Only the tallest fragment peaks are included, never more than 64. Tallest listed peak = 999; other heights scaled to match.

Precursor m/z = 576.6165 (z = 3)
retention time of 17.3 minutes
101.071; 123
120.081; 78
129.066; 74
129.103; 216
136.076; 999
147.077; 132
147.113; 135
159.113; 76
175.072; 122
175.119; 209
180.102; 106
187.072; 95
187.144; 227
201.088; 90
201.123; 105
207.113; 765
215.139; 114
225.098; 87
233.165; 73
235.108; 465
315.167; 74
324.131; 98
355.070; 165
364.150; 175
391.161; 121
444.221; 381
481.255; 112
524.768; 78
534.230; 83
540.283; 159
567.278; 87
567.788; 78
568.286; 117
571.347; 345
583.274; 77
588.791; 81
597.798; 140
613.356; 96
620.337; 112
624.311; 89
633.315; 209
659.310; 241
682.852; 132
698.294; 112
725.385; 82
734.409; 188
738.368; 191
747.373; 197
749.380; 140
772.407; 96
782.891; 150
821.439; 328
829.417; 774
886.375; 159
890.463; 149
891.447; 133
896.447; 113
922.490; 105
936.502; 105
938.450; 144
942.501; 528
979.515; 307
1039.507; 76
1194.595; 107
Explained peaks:
y1+ +R	175.119
y4+ +PGD	444.221
y6+ +SQ	659.310
y8+ +GL	829.417
y9+ +L	942.501
y10++ +H	540.283
y11+ +D	1194.595
y11++	597.798
y12++ +A	633.315
y13++ +V	682.852
y14++ +E	747.373
y15++ +A	782.891
b2+ +YA	235.108
b3+ +E	364.150
y11-H2O++	588.791
y12-H2O++	624.311
y14-H2O++	738.368
a2+	207.113
AD internal	187.072
AE internal	201.088
LS internal	201.123
ADH internal	324.131
imm(Q)	101.071
imm(Y)	136.076
Call: YAEVADHLGLSQPGDR
Match confidence: secure, 99%
Other contenders: none close
PTMs: none
Chemical formula: C74H114N22O26
Bond coverage: 11 of 15
Protein: Aldehyde-alcohol dehydrogenase (VC_2033, Q9KQG5)
Measured neutral mass: 1726.828 Da

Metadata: Organism(s): Vibrio cholerae O1 biovar El Tor str. N16961. Cells lysed by French Press, membranes pelleted by ultracentrifugation, SDS-PAGE gel cut into 10 bands, in-gel trypsin digestion, nanoLC-MS/MS on Orbitrap Fusion Lumos, data-dependent acquisition. Sample conditions: strain: N16961; material: membrane fraction; fraction: gel band 10. Cleavage enzyme: trypsin. The instrument used was Orbitrap Fusion Lumos.